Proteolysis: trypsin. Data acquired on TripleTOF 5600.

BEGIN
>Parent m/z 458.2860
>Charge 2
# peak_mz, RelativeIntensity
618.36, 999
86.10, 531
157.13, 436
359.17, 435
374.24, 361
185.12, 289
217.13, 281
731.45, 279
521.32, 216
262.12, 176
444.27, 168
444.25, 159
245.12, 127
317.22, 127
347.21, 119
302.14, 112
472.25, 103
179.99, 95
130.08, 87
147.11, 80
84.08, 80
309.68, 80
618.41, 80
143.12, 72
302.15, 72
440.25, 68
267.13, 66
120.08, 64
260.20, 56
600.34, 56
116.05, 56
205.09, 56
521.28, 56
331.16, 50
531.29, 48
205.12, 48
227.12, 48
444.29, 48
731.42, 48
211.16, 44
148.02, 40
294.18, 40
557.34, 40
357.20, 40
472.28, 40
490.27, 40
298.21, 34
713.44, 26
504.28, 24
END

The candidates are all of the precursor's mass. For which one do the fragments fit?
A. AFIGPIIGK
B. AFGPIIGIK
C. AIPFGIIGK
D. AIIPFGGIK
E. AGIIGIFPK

AIIPFGGIK, option D.

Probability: 99%
Annotation: 147.11 is y1, 260.20 is y2, 317.22 is y3, 374.24 is y4, 521.32 is y5, 618.36 is y6, 309.68 is y6++, 731.45 is y7, 298.21 is b3, 504.28 is y5-NH3, 262.12 is internal FGG, 359.17 is internal PFGG, 84.08 is imm K-NH3, 86.10 is imm L/I, 120.08 is imm F